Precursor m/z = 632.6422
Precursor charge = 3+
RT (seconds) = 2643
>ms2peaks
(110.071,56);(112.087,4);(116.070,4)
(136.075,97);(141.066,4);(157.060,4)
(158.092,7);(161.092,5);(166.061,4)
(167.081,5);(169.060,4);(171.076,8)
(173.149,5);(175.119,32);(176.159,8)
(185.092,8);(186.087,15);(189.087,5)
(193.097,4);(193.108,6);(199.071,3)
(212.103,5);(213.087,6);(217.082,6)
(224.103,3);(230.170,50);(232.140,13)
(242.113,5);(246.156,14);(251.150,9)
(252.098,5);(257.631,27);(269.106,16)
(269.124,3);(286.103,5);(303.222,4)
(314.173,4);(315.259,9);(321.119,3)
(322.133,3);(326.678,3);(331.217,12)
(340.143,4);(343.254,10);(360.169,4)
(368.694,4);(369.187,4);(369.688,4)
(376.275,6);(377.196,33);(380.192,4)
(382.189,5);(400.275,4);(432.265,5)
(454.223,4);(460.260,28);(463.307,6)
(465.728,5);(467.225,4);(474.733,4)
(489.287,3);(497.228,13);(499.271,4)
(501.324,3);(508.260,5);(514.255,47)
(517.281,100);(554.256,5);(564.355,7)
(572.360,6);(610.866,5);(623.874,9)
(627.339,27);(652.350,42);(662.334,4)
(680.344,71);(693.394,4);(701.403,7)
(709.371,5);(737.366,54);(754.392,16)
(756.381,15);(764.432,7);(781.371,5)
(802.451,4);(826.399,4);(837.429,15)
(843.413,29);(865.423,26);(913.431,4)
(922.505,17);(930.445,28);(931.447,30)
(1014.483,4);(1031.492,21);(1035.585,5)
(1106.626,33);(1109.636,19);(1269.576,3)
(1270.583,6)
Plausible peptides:
  (tmt)-TEGYGQTSSEIHMAR - 99%
Modified residues: a TMT 6/10/11-plex tag on the N-terminus
Elemental formula: C76[13C]4H127N22[15N]O28S
Precursor mass error: +0.1 ppm
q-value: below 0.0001
Observed mass: 1894.905 Da
Peak assignments:
517.28  b3+
136.08  imm Y
680.34  b4+
110.07  imm H
737.37  b5+
230.17  intact tag
514.26  y4+
652.35  a4+
377.20  y3+
175.12  y1+
931.45  y8+ isotope
843.41  y7+
930.45  y8+
460.26  b2+
257.63  y4++
627.34  y5+
865.42  b6+
1031.49  y9+
269.11  int. HM
756.38  y6+
186.09  int. GQ
837.43  a6+
246.16  y2+
497.23  y4-NH3+
331.22  b1+
251.15  int. IH
171.08  int. TS-H2O
158.09  y1-NH3+
217.08  int. SE
465.73  y8++
432.27  a2+
189.09  int. TS
382.19  int. IHM
709.37  a5+
161.09  int. TS-CO
112.09  imm R-NH3
314.17  y5++
662.33  b4-H2O+
340.14  int. HMA
467.23  int. SEIH
380.19  int. EIH
303.22  a1+
369.69  y6-H2O++
360.17  y3-NH3+
499.27  b3-H2O+
489.29  a3+
199.07  int. SE-H2O
1269.58  b10+

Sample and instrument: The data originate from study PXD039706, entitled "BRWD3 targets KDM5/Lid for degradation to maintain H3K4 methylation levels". The sample under study is from Drosophila melanogaster. Sample details: material: embryos; time: 18-24 h after egg laying; extract: anti-HA immunoprecipitation; mixed conditions: BRWD3-HA IP and Oregon-R control IP, 3 replicates each. Protease: trypsin. Mass spectrometer Orbitrap Fusion, fragmentation HCD.